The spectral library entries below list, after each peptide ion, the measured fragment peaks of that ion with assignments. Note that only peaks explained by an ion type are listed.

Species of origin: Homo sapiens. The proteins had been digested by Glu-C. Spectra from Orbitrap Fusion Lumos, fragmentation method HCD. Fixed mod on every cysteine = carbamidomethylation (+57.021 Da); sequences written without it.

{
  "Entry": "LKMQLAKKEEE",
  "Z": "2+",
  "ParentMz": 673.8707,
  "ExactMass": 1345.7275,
  "msms": [[148.06, 24, "y1"], [242.19, 62, "b2"], [259.09, 31, "y2-H2O"], [373.19, 18, "internal MQL"], [373.23, 32, "b3"], [444.23, 12, "internal MQLA"], [501.28, 16, "b4"], [534.24, 38, "y4"], [535.82, 16, "b9(2+)"], [553.28, 48, "y9(2+)"], [600.34, 46, "b10(2+)"], [614.37, 11, "b5"], [617.33, 55, "y10(2+)"], [662.34, 34, "y5"], [664.87, 24, "prec-H2O(2+)"], [685.41, 12, "b6"], [733.37, 55, "y6"], [813.50, 15, "b7"], [846.46, 44, "y7"], [956.51, 15, "y8-H2O"], [957.49, 26, "y8-NH3"], [958.50, 29, "y8-NH3+i"], [974.51, 26, "y8"], [1070.64, 13, "b9"], [1105.55, 100, "y9"]]
}
Probability: 99%

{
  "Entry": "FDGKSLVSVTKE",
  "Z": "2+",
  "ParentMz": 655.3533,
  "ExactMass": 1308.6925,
  "msms": [[102.06, 19, "imm. E"], [120.08, 100, "imm. F"], [130.05, 24, "y1-H2O"], [148.06, 68, "y1"], [235.11, 26, "a2"], [263.10, 25, "b2"], [276.16, 94, "y2"], [377.20, 79, "y3"], [448.22, 17, "b4"], [524.31, 44, "y10(2+)"], [535.25, 21, "b5"], [563.31, 69, "y5"], [646.35, 43, "prec-H2O(2+)"], [648.34, 27, "b6"], [662.37, 32, "y6"], [747.41, 51, "b7"], [775.46, 19, "y7"], [834.43, 19, "b8"], [862.49, 75, "y8"], [915.49, 20, "b9-H2O"], [933.51, 34, "b9"], [1016.54, 19, "b10-H2O"], [1034.55, 26, "b10"], [1047.61, 27, "y10"], [1162.64, 17, "b11"]]
}
Probability: 99%

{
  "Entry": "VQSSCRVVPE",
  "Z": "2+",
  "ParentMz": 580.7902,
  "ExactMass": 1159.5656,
  "msms": [[102.06, 3, "imm. E"], [148.06, 11, "y1"], [200.14, 6, "a2"], [211.11, 9, "b2-NH3"], [227.10, 6, "y2-H2O"], [228.13, 19, "b2"], [245.11, 100, "y2"], [359.67, 5, "b6(2+)"], [409.20, 6, "b7(2+)"], [522.25, 3, "y9-H2O(2+)"], [718.33, 5, "b6"], [789.41, 5, "a7"], [817.40, 14, "b7"], [846.42, 8, "y7"], [888.47, 31, "a8"], [916.47, 56, "b8"], [933.44, 57, "y8"], [1044.48, 5, "y9-NH3"]]
}
Probability: 98%

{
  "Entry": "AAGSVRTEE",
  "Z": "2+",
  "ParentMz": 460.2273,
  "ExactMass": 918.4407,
  "msms": [[84.04, 4, "imm. E-H2O"], [102.05, 4, "imm. E"], [115.09, 59, "a2"], [129.07, 3, "internal AG"], [130.05, 4, "y1-H2O"], [143.08, 37, "b2"], [148.06, 13, "y1"], [200.10, 5, "b3"], [380.18, 4, "y7-H2O(2+)"], [415.70, 3, "y8-H2O(2+)"], [534.25, 10, "y4"], [633.32, 14, "y5"], [720.35, 14, "y6"], [759.36, 9, "y7-H2O"], [760.35, 5, "y7-NH3"], [777.37, 100, "y7"], [848.41, 16, "y8"]]
}
Probability: 99%